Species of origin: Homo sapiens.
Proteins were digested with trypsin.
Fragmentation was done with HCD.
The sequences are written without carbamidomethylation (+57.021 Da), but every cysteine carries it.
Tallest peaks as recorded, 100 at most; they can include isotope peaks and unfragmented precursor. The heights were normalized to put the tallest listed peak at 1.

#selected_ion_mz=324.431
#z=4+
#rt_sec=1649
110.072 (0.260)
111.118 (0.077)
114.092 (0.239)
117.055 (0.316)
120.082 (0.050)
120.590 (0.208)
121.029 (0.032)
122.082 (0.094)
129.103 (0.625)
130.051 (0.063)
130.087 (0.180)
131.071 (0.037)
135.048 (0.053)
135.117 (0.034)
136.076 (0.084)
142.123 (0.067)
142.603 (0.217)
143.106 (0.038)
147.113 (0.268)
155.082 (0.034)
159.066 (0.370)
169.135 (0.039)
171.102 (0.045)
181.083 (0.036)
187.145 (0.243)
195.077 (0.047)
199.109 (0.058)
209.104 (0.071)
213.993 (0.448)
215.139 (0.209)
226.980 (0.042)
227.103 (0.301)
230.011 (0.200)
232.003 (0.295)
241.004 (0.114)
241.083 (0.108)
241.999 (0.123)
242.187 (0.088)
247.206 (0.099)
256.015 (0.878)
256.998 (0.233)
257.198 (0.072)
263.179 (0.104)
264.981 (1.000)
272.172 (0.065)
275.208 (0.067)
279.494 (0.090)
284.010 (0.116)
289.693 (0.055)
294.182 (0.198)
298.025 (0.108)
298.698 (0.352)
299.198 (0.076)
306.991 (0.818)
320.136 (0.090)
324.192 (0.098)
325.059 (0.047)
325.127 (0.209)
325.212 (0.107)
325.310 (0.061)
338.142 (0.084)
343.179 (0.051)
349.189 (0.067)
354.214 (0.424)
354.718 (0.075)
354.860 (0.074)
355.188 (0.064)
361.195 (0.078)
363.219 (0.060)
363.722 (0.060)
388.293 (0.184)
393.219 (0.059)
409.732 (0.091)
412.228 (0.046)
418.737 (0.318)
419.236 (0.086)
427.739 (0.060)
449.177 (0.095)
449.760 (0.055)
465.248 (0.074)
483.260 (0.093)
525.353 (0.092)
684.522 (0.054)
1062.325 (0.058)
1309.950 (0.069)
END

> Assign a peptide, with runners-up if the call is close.
1) LTPEEEAHLKK - 0.99

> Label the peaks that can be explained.
129.103 (y1-H2O) | 354.214 (y6-H2O++) | 298.698 (y5++) | 418.737 (y7-H2O++) | 147.113 (y1) | 110.072 (imm. H) | 187.145 (a2) | 215.139 (b2) | 294.182 (b3-H2O) | 388.293 (y3) | 130.087 (y1-NH3) | 263.179 (y4++) | 483.260 (y8-H2O++) | 525.353 (y4) | 419.236 (y7-H2O++ isotope) | 299.198 (y5++ isotope) | 354.718 (y6-H2O++ isotope) | 257.198 (y2-H2O) | 275.208 (y2) | 427.739 (y7++) | 363.219 (y6++)

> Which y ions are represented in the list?
y1, y2, y3, y4, y5, y6 and y7.